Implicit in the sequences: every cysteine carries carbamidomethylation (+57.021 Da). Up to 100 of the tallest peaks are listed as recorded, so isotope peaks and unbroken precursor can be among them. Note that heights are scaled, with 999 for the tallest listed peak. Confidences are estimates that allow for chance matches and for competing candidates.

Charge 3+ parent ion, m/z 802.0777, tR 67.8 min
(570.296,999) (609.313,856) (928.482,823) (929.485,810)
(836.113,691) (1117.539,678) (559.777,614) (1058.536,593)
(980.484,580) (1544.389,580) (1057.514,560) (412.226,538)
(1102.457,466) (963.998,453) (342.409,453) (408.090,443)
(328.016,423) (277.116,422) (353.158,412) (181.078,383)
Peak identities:
mz,ion
412.226,y4
570.296,y6
928.482,y10
1057.514,y11
609.313,b5
1117.539,b10-18
929.485,y10 M+1
Call: LMNLHPDVQSLVESGTISAGHAK, 0.60

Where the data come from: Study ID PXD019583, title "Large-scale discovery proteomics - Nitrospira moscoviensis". Species of origin: Nitrospira moscoviensis. Experimental condition: run type: fraction series; strain: M-1; genome: NZ_CP011801.1; material: cells; medium: NOB mineral salts medium with nitrite; setting: membrane bioreactor, steady state; extract: soluble protein fraction, high pH reversed-phase fractionated; fraction: high pH fraction 7. The proteins had been digested by trypsin. Spectrometer: Q Exactive.